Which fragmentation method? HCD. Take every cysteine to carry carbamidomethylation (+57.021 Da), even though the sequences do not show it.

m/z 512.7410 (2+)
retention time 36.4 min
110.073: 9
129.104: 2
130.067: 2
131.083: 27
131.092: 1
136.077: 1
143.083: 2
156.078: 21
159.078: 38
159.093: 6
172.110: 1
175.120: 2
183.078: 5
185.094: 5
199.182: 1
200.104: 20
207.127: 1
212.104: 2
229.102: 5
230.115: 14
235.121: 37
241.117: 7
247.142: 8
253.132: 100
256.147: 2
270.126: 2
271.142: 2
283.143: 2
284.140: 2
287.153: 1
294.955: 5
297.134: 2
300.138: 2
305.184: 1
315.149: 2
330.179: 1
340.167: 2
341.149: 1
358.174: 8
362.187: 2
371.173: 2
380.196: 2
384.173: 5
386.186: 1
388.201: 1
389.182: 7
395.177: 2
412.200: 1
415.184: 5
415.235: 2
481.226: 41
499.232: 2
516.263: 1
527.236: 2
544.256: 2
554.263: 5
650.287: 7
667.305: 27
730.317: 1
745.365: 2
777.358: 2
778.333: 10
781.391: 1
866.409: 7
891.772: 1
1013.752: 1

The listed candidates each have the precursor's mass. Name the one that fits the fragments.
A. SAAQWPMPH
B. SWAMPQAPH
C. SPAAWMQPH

The answer is SAAQWPMPH, option A. How many b and y ions match? 11 for A, 2 for B and 3 for C.

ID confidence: 99%
Peak annotations: 110.073: H immonium; 131.083: a2; 143.083: AA internal; 156.078: y1; 159.078: b2; 159.093: W immonium; 172.110: AQ-CO internal; 200.104: AQ internal; 212.104: b3-H2O; 229.102: PM internal; 230.115: b3; 235.121: y2-H2O; 241.117: y4²⁺; 253.132: y2; 256.147: WP-CO internal; 271.142: AAQ internal; 284.140: WP internal; 287.153: QW-CO internal; 315.149: QW internal; 330.179: a4; 340.167: b4-H2O; 341.149: b4-NH3; 358.174: b4; 384.173: y3; 386.186: AQW internal; 412.200: QWP internal; 415.184: WPM internal; 481.226: y4; 516.263: a5; 544.256: b5; 667.305: y5; 866.409: y7